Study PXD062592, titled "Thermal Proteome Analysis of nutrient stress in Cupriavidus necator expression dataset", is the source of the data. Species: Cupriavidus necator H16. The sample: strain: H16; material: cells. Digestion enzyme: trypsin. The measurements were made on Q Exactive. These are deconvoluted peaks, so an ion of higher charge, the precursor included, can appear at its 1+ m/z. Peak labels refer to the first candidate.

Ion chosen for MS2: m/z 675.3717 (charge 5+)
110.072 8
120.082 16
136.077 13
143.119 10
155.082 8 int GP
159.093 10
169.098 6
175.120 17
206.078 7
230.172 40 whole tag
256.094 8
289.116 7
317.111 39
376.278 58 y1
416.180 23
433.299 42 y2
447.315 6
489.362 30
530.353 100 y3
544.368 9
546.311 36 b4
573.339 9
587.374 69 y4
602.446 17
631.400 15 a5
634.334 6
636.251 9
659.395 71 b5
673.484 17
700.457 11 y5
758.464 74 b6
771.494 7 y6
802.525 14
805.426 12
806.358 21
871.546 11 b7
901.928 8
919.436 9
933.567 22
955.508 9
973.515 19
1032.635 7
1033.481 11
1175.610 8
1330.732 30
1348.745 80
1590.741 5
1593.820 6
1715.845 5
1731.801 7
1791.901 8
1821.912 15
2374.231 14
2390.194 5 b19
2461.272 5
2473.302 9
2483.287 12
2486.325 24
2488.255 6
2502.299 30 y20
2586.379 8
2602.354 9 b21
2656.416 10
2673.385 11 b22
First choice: (tmt)-TASGIVIPDNAAEK(tmt)PDQGEVLAIGPGK(tmt) plus a calcium ion in place of two protons (+37.947 Da), site not determined, 40%
Measured neutral mass: 3371.822 Da